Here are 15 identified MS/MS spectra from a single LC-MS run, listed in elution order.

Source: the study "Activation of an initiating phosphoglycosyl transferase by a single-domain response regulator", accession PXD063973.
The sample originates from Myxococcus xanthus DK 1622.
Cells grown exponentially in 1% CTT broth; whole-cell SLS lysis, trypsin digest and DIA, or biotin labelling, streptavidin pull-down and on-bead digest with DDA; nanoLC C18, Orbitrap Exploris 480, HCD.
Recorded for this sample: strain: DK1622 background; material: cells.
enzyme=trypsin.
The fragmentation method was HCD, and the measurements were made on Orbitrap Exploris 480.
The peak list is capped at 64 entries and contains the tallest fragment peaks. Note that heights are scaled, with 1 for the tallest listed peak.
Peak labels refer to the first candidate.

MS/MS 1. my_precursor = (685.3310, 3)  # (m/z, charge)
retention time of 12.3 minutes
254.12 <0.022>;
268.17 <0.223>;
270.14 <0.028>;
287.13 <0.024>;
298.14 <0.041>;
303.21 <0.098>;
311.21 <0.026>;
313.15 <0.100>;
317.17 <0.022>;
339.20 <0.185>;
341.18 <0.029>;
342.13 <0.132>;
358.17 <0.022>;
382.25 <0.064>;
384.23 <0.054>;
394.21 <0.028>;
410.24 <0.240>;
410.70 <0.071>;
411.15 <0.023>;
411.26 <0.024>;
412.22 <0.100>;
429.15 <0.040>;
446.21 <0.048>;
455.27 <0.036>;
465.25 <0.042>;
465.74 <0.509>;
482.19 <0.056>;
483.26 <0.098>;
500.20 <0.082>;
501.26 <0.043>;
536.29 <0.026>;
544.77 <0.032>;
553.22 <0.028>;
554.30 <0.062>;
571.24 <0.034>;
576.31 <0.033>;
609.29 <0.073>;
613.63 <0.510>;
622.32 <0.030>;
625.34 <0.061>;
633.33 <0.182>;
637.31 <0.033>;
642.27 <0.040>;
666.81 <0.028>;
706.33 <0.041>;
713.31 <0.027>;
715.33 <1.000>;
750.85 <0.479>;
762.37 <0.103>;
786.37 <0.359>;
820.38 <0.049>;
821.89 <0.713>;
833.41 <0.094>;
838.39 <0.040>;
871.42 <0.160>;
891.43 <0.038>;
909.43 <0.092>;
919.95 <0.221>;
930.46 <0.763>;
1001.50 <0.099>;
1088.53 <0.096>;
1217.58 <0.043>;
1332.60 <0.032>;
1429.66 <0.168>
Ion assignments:
268.17  APV internal
298.14  PAE internal
303.21  y2
313.15  b4
317.17  y6^2
339.20  APVA internal
342.13  PDE internal
394.21  b5-H2O
410.24  PVAAA internal
412.22  b5
465.25  b6-H2O
465.74  y9^2
483.26  b6
500.20  PDESA internal
536.29  b7-H2O
544.77  y11^2
554.30  b7
576.31  y5
609.29  y12^2
613.63  y19^3
633.33  y6
637.31  y20^3
666.81  y13^2
706.33  y14-H2O^2
715.33  y14^2
750.85  y15^2
762.37  y7
786.37  y16^2
821.89  y17^2
833.41  y8
871.42  y18^2
919.95  y19^2
930.46  y9
1001.50  y10
1088.53  y11
1217.58  y12
1332.60  y13
1429.66  y14
Possible peptides:
#1 SGAPVAAAPDESAPAEGGSEKR (secure)
Theoretical neutral mass: 2052.9712 Da | Backbone bonds with an ion: 17 of 21

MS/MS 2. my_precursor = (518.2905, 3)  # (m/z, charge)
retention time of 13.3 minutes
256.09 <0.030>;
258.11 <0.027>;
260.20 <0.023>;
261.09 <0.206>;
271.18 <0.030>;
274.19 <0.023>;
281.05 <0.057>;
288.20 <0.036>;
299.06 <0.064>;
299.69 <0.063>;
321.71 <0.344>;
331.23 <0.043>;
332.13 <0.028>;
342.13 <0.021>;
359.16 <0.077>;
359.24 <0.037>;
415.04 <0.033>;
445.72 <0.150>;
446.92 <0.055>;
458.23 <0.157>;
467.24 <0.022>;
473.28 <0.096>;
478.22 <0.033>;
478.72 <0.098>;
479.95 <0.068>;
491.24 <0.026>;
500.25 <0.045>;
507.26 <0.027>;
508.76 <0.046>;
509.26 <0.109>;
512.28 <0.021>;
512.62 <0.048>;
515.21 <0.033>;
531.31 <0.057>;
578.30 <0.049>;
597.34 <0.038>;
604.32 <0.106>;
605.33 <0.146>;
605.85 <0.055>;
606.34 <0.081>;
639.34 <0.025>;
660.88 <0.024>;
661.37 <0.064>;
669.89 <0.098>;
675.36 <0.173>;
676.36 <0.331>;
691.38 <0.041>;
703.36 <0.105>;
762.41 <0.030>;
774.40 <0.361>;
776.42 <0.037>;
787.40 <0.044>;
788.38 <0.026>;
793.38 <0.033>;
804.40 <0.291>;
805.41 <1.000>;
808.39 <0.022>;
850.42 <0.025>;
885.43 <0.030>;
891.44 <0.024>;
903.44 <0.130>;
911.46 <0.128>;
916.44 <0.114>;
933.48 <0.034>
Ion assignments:
271.18  y4^2
321.71  y5^2
446.92  y11^3
479.95  y12^3
512.28  prec-H2O^3
512.62  prec-NH3^3
597.34  y10-NH3^2
605.85  y10^2
660.88  y11-H2O^2
661.37  y11-NH3^2
669.89  y11^2
911.46  b8
Possible peptides:
#1 DVQTVRPDTPLRR (probable)
Theoretical neutral mass: 1551.8481 Da | Backbone bonds with an ion: 5 of 12
Probable second peptide in the scan: TQEAMNAIR [z=2] - y2 288.20, b3 359.16, y3 359.24, y4 473.28, y5 604.32, y6 675.36, y7 804.40

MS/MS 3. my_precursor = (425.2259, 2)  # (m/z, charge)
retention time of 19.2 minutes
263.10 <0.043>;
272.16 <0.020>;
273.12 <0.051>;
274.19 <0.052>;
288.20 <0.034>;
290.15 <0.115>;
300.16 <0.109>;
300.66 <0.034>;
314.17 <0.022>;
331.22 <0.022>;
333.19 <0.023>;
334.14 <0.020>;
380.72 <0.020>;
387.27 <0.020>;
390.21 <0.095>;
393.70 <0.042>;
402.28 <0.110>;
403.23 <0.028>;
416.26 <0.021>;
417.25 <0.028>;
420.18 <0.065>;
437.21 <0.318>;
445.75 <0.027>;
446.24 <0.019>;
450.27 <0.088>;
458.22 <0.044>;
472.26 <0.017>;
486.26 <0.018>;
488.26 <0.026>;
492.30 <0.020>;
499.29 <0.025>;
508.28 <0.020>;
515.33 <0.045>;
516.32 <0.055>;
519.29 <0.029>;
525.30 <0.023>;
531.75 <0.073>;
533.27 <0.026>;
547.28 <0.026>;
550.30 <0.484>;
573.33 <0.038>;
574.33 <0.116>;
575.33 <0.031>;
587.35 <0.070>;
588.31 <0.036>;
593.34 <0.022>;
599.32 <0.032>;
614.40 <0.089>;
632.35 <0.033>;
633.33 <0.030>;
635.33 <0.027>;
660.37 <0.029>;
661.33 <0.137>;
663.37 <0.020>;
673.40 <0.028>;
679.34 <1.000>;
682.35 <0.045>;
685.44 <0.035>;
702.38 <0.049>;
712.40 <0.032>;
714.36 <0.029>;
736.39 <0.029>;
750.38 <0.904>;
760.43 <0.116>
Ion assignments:
263.10  FD internal
273.12  y2-NH3
290.15  y2
300.16  b3
314.17  AEL internal
420.18  y3-NH3
437.21  y3
533.27  y4-NH3
550.30  y4
661.33  y5-H2O
679.34  y5
750.38  y6
Possible peptides:
#1 VAELFDR (secure)
Theoretical neutral mass: 848.4392 Da | Backbone bonds with an ion: 5 of 6

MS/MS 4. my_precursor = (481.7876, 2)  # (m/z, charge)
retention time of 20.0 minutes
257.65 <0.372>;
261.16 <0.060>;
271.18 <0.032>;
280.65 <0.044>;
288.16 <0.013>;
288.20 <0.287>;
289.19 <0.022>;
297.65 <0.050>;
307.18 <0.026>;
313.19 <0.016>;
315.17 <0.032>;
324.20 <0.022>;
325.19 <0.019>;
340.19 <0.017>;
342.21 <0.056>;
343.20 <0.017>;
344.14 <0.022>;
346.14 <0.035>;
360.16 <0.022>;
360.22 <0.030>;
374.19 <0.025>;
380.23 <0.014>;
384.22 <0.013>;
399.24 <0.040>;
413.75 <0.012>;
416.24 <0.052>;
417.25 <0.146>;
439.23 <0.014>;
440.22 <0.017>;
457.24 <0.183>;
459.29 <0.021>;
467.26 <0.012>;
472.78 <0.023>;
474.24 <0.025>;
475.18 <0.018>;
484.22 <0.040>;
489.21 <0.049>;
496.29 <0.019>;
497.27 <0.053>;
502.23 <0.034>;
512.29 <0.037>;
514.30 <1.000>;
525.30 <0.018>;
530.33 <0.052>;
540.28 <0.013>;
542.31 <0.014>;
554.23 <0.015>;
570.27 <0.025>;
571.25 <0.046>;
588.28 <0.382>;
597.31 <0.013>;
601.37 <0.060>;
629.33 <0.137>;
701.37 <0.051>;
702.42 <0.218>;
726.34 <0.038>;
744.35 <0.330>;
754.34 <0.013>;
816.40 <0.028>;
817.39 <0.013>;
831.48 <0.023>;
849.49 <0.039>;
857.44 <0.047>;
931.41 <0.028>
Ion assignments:
261.16  b2
271.18  y3-H2O
342.21  y4-H2O
343.20  y4-NH3
360.22  y4
416.24  y9-H2O^2
459.29  y5
472.78  prec-H2O^2
530.33  y6
601.37  y7
702.42  y8
831.48  y9-H2O
849.49  y9
Possible peptides:
#1 LFTAAVAAAK (probable)
Theoretical neutral mass: 961.5597 Da | Backbone bonds with an ion: 6 of 9

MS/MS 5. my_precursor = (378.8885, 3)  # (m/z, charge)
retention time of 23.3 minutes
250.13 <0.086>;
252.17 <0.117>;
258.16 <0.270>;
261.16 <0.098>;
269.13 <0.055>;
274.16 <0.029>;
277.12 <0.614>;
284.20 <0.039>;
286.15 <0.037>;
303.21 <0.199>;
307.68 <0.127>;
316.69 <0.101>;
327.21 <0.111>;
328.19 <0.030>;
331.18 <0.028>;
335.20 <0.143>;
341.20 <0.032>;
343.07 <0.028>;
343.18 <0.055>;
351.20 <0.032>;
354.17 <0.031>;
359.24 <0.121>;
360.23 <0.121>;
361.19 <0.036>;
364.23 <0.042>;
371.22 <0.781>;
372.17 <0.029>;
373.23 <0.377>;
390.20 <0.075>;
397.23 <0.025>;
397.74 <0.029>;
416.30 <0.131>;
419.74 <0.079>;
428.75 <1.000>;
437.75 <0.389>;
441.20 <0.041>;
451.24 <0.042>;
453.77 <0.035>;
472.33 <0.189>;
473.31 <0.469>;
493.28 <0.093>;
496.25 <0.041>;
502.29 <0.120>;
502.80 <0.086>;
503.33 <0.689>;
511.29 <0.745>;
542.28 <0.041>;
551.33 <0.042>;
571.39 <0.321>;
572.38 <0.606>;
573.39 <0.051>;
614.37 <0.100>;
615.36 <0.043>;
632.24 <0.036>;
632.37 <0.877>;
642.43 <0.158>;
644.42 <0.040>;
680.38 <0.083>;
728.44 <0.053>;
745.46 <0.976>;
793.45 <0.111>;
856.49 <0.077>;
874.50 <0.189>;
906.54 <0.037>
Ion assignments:
252.17  y4^2
261.16  b2
277.12  FE internal
303.21  y2
307.68  y5-H2O^2
316.69  y5^2
341.20  y8^3
354.17  ELE-H2O internal
364.23  y6-H2O^2
372.17  ELE internal
373.23  y6^2
390.20  b3
416.30  y3
428.75  y7-H2O^2
437.75  y7^2
503.33  y4
511.29  y8^2
614.37  y5-H2O
632.37  y5
745.46  y6
856.49  y7-H2O
874.50  y7
Possible peptides:
#1 LFELESLKR (secure)
Theoretical neutral mass: 1133.6445 Da | Backbone bonds with an ion: 7 of 8

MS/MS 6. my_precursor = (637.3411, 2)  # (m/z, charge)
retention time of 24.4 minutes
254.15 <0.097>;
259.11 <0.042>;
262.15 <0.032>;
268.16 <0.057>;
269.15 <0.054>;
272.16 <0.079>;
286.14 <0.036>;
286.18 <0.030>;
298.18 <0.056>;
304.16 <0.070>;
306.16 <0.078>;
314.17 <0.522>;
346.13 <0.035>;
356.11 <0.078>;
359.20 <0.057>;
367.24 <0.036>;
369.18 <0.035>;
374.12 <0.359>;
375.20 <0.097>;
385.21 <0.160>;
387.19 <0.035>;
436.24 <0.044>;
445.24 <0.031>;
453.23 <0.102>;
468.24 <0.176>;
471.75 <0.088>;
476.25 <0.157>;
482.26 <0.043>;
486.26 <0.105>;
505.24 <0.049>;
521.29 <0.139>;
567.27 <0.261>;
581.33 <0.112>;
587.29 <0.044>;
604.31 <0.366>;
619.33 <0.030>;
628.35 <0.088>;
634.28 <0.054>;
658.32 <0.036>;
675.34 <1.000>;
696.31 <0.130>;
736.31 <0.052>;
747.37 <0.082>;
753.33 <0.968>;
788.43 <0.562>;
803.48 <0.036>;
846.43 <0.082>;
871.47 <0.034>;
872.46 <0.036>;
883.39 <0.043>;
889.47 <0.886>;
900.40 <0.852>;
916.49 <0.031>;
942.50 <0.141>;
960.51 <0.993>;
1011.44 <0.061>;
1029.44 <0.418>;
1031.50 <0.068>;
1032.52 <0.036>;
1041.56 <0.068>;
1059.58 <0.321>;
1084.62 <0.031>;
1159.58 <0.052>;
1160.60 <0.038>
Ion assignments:
254.15  VAT-H2O internal
272.16  VAT internal
286.18  a3
304.16  y2
314.17  b3
375.20  y3
385.21  b4
436.24  y8-H2O^2
445.24  y8^2
468.24  b5-H2O
471.75  y9-H2O^2
476.25  y4
486.26  b5
521.29  y10-H2O^2
581.33  b6-H2O
604.31  y5
675.34  y6
788.43  y7
871.47  y8-H2O
872.46  y8-H2O+i
889.47  y8
942.50  y9-H2O
960.51  y9
1041.56  y10-H2O
1059.58  y10
Possible peptides:
#1 DVVATLAQTAER (secure)
Theoretical neutral mass: 1272.6674 Da | Backbone bonds with an ion: 9 of 11
Probable second peptide in the scan: DEEFGENFMR [z=2] - y2 306.16, b3 374.12, y3 453.23, y4 567.27, y5 696.31, y6 753.33, y7 900.40, y8 1029.44

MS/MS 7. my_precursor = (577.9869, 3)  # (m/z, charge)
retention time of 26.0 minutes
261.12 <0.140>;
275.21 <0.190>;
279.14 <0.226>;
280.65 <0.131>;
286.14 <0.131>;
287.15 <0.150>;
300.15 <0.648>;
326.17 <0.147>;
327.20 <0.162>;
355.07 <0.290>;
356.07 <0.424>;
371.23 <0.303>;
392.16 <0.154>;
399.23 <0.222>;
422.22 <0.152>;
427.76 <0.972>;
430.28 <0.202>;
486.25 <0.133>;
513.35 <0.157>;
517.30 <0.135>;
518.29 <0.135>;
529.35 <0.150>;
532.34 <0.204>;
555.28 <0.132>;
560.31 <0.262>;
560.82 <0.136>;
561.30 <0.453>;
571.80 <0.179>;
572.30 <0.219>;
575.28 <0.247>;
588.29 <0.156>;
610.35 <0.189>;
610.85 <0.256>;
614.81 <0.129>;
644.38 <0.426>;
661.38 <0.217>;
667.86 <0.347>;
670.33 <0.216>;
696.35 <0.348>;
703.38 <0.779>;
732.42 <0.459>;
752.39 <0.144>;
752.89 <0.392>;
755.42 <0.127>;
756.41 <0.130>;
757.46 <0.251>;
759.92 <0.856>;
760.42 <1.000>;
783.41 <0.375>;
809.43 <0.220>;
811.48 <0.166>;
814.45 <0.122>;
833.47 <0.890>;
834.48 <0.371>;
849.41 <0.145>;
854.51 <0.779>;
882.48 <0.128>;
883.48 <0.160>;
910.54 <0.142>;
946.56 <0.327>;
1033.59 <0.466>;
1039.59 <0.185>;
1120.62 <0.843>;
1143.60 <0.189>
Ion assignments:
275.21  y2
286.14  ADV internal
300.15  LAD internal
327.20  b3
399.23  VLAD internal
517.30  y10^2
532.34  y5
560.82  y11^2
610.35  y12^2
610.85  y12^2+i
667.86  y13^2
703.38  y14^2
732.42  y7
759.92  y15^2
760.42  y15^2+i
833.47  y8
946.56  y9
1033.59  y10
1120.62  y11
Possible peptides:
#1 NVLADVSSLTAESAVKK (secure)
Theoretical neutral mass: 1730.9414 Da | Backbone bonds with an ion: 11 of 16

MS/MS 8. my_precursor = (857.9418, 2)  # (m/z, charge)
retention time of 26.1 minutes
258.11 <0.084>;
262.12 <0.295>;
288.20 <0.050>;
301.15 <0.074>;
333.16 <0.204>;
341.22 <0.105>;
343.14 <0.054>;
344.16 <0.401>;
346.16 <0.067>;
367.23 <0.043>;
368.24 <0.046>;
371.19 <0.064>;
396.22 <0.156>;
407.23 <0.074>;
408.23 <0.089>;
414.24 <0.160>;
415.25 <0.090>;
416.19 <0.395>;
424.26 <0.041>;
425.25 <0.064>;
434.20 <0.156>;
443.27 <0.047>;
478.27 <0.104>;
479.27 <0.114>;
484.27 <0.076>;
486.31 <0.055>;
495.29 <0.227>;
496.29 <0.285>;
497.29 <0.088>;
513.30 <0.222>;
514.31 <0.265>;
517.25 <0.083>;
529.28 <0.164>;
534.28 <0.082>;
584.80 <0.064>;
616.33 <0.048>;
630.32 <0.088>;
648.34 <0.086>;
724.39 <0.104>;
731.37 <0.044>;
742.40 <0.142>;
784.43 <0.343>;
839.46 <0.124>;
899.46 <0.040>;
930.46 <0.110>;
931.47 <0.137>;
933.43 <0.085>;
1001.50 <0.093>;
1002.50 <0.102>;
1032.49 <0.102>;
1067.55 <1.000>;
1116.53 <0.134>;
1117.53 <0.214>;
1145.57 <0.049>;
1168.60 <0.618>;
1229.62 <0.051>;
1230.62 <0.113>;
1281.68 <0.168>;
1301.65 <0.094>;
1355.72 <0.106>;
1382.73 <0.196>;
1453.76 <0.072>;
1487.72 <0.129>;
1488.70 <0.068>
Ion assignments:
262.12  b2
333.16  b3
341.22  VQI internal
416.19  b4-H2O
434.20  b4
529.28  b5-H2O
534.28  y10^2
584.80  y11^2
630.32  b6-H2O
648.34  b6
784.43  y7
899.46  y8
1067.55  y10
1168.60  y11
1281.68  y12
1382.73  y13
1453.76  y14
Possible peptides:
#1 NFATITPADGPVQIDR (probable)
Theoretical neutral mass: 1713.8686 Da | Backbone bonds with an ion: 7 of 15

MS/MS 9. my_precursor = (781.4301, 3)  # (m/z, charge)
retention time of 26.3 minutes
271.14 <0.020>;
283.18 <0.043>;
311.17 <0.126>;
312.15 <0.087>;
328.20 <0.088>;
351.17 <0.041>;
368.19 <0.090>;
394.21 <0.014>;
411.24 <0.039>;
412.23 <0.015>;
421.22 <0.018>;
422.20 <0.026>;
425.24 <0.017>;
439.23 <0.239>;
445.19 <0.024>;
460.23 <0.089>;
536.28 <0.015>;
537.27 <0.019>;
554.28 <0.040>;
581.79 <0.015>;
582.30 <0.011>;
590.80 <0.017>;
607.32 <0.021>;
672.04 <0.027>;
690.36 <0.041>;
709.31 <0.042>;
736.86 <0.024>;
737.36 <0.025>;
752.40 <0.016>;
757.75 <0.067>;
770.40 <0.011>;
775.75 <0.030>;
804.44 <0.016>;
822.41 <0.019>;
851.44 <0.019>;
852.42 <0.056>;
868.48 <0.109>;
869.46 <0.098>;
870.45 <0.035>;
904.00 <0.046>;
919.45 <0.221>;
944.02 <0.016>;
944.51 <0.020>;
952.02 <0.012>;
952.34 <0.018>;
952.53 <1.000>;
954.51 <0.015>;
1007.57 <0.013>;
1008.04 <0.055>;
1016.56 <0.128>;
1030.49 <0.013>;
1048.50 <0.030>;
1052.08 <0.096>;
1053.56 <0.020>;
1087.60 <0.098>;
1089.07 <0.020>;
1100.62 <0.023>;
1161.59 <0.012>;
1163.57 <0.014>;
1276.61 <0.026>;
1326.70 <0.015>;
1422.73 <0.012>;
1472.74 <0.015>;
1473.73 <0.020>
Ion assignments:
271.14  AAQ internal
283.18  a4
311.17  b4
368.19  PAAQ internal
394.21  QPAP internal
411.24  a5
421.22  b5-H2O
439.23  b5
536.28  b6
607.32  b7
690.36  y6
757.75  y22^3
775.75  prec-NH3^3
868.48  y16^2
904.00  y17^2
952.53  y18^2
1008.04  y19-NH3^2
1016.56  b11
1052.08  y20^2
1087.60  y21^2
1100.62  y10
1326.70  y12
Possible peptides:
#1 APAAQPAPGVRPEPTVLPLSSMR (probable)
Theoretical neutral mass: 2341.2576 Da | Backbone bonds with an ion: 10 of 22

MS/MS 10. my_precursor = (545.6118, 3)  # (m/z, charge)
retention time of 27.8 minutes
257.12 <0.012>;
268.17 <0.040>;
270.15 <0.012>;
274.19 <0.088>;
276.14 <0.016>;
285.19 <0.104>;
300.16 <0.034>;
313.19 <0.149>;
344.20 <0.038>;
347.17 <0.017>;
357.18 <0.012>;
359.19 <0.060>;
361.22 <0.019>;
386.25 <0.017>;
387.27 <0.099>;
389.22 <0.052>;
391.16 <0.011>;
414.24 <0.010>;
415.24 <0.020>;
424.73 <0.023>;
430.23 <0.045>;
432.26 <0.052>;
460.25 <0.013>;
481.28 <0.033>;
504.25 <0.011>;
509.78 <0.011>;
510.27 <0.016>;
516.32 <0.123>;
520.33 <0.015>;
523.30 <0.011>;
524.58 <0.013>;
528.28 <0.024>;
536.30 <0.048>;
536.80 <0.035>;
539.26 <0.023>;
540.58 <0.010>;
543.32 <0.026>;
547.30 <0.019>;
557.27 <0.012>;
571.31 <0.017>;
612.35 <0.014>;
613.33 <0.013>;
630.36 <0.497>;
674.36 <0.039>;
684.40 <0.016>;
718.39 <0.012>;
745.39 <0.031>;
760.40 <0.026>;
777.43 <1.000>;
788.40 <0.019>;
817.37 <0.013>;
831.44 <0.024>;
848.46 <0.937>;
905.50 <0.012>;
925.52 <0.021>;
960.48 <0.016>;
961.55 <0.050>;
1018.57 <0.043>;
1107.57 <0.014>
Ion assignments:
257.12  b3
359.19  y3
430.23  y4
510.27  b6-H2O
528.28  b6
543.32  y5
674.36  y6
745.39  y7
960.48  y9
1107.57  y10
Possible peptides:
#1 GQATGLFSQAMIAPDK (probable)
Theoretical neutral mass: 1633.8134 Da | Backbone bonds with an ion: 8 of 15
Probable second peptide in the scan: AGLAFNELVR [z=2] - y2 274.19, b4 313.19, y3 387.27, b5 460.25, y4 516.32, y5 630.36, y6 777.43, y7 848.46, y8 961.55, y9 1018.57

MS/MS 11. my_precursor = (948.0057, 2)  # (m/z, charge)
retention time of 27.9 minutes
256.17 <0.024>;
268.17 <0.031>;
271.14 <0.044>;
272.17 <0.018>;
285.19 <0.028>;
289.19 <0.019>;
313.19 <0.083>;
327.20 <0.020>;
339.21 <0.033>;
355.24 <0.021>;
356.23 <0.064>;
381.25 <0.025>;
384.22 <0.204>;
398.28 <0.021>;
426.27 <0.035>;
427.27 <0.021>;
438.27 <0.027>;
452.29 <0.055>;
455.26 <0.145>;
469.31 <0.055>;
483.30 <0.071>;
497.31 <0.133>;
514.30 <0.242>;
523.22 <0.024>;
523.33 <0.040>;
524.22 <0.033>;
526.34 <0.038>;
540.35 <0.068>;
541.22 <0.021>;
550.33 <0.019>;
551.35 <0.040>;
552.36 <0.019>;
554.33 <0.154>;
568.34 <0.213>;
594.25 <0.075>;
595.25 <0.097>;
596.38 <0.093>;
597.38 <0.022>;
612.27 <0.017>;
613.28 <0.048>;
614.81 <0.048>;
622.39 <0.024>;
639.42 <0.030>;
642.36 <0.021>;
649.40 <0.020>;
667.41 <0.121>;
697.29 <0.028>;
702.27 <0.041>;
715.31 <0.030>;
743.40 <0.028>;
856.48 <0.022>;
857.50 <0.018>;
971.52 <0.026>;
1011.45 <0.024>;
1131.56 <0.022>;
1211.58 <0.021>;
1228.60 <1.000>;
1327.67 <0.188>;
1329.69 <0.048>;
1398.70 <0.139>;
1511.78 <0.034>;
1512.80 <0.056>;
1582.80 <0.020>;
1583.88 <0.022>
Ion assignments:
256.17  AAL internal
268.17  AVP internal
271.14  QAA internal
285.19  a4
289.19  y3
313.19  b4
327.20  AALA internal
355.24  ALAV internal
356.23  a5
381.25  LAVP internal
384.22  b5
469.31  a6
497.31  b6
514.30  y5
540.35  a7
550.33  b7-H2O
568.34  b7
614.81  y11^2
639.42  a8
642.36  y6
649.40  b8-H2O
667.41  b8
715.31  PC[+57.0215]DLTQ internal
743.40  y7
856.48  y8
971.52  y9
1131.56  y10
1211.58  y11-NH3
1228.60  y11
1327.67  y12
1398.70  y13
1511.78  y14
Possible peptides:
#1 ALGAALAVPC[+57.0215]DLTQPQAAK (secure)
Theoretical neutral mass: 1893.9982 Da | Backbone bonds with an ion: 12 of 18

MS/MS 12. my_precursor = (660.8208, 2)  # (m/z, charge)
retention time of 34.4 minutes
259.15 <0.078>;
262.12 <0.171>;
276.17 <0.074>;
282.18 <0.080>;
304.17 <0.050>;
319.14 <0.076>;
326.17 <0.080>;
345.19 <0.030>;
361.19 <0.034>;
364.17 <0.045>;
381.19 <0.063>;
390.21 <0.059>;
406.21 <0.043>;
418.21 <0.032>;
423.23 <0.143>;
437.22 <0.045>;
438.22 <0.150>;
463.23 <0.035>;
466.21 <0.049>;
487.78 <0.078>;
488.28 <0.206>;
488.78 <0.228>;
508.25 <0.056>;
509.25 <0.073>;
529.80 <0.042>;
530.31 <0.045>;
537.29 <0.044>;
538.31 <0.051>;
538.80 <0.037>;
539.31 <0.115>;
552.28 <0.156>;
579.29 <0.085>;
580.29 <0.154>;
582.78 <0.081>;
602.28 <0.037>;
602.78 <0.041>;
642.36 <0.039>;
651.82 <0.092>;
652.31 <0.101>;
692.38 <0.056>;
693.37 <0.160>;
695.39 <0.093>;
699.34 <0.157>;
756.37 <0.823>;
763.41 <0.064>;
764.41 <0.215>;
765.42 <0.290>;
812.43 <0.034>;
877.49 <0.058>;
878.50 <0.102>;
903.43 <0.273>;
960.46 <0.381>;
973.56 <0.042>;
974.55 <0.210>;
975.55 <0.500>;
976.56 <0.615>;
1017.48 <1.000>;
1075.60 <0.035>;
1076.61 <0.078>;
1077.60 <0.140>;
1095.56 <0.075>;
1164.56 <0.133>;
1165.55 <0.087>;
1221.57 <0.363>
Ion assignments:
262.12  GFG internal
276.17  y2
304.17  b3
319.14  GFGG internal
361.19  b4
390.21  a5
406.21  y3-NH3
418.21  b5
423.23  y3
552.28  y4
582.78  y10^2
602.28  y11-H2O^2
602.78  y11-H2O^2+i
651.82  prec-H2O^2
652.31  prec-NH3^2
699.34  y5
756.37  y6
903.43  y7
960.46  y8
1017.48  y9
1164.56  y10
1221.57  y11
Possible peptides:
#1 VGFGGFGFEFTR (secure)
Theoretical neutral mass: 1319.6299 Da | Backbone bonds with an ion: 10 of 11

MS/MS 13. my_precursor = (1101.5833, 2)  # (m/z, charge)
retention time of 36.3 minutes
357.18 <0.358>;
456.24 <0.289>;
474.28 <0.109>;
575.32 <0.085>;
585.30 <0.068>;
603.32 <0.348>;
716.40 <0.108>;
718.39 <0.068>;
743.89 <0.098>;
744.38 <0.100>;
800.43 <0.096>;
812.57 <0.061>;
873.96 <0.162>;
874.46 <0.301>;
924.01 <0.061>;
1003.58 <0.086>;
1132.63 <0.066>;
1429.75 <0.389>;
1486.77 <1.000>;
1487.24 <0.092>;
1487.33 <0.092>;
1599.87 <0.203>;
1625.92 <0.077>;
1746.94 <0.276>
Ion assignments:
357.18  b4
456.24  b5
474.28  y4
575.32  a6
585.30  b6-H2O
603.32  b6
716.40  b7
743.89  y14^2
800.43  y15^2
873.96  y16^2
874.46  y16^2+i
1003.58  y9
1132.63  y10
1429.75  y13
1486.77  y14
1599.87  y15
1746.94  y16
Possible peptides:
#1 DAGLVFIGPEAEAITLMGNKR (probable)
Theoretical neutral mass: 2201.1514 Da | Backbone bonds with an ion: 8 of 20

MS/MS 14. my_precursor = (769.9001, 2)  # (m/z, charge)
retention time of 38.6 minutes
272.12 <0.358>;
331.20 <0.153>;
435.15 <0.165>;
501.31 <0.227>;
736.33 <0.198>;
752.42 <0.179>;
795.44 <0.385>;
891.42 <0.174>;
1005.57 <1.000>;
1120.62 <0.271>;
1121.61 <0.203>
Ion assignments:
272.12  b3
331.20  y3
435.15  DGFD internal
501.31  y5
795.44  y7
891.42  b8
1005.57  y9
1120.62  y10
Possible peptides:
#1 VDGFDPLFFGISPK (secure)
Theoretical neutral mass: 1537.7817 Da | Backbone bonds with an ion: 7 of 13

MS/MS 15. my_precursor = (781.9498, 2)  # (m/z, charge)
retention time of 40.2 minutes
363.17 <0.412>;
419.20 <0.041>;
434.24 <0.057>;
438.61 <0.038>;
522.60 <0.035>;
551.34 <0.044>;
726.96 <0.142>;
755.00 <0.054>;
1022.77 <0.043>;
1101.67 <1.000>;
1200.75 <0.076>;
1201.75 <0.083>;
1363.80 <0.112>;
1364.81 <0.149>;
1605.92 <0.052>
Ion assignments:
363.17  b3
551.34  y9^2
1101.67  y9
1200.75  y10
1201.75  y10+i
1363.80  y11
1364.81  y11+i
Possible peptides:
#1 AQYVPLYLVELVR (probable)
Theoretical neutral mass: 1561.8868 Da | Backbone bonds with an ion: 3 of 12